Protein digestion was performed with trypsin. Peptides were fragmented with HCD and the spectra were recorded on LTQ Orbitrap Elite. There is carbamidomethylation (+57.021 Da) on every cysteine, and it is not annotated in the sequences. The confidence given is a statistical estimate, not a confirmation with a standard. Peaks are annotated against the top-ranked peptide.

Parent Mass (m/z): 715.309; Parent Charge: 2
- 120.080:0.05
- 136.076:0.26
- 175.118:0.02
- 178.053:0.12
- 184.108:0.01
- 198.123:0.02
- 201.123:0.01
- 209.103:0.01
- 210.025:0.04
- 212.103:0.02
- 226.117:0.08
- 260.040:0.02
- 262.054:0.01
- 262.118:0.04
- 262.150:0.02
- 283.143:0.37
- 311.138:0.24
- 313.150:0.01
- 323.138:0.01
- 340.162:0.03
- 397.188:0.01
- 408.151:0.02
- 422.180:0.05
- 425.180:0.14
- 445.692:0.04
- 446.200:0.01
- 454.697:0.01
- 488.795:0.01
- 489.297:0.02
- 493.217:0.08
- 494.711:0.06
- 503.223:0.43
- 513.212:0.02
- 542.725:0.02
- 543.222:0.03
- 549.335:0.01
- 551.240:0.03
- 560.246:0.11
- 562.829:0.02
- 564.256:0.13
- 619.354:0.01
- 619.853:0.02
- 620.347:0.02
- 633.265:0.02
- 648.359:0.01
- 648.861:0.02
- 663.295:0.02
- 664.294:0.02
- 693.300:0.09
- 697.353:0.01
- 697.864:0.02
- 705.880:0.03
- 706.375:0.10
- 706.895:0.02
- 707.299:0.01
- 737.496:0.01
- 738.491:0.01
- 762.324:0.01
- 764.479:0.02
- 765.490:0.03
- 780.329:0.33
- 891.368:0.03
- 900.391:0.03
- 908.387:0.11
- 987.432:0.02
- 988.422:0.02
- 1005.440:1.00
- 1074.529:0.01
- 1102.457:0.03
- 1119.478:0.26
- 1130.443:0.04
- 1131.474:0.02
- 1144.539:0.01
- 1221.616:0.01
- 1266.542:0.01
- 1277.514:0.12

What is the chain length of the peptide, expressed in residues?
Residue count: 12.

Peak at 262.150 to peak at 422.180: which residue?
A difference of 160.030 is observed; it matches cysteine (C) with carbamidomethylation, residue mass 160.031.

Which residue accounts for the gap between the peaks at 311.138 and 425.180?
They sit 114.042 apart, and that matches asparagine (N) (residue mass 114.043).

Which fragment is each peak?
175.118 [y1], 262.150 [y2], 422.180 [y3], 493.217 [y4], 564.256 [y5], 693.300 [y6], 780.329 [y7], 908.387 [y8], 454.697 [y8 2+], 1005.440 [y9], 503.223 [y9 2+], 1119.478 [y10], 560.246 [y10 2+], 1266.542 [y11], 311.138 [b2], 425.180 [b3], 762.324 [y7-H2O], 891.368 [y8-NH3], 445.692 [y8-H2O 2+], 987.432 [y9-H2O], 494.711 [y9-NH3 2+], 1102.457 [y10-NH3], 551.240 [y10-H2O 2+], 408.151 [b3-NH3], 633.265 [b5-NH3], 283.143 [a2], 397.188 [a3], 184.108 [internal NP-CO], 198.123 [internal PQ-CO], 212.103 [internal NP], 226.117 [internal PQ], 262.118 [internal FN], 313.150 [internal PQS], 340.162 [internal NPQ], 120.080 [imm F], 136.076 [imm Y]

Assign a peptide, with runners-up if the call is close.
* YFNPQSEAACSR (very strong, 99%)

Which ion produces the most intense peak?
The m/z 1005.440 peak is y9, meaning the last 9 residues (PQSEAACSR), charge 1+.

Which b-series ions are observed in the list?
b2 and b3.

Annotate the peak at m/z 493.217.
Peak m/z 493.217 -> y4: the last 4 residues (ACSR), charge 1+.

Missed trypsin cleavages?
Missed cleavages: none.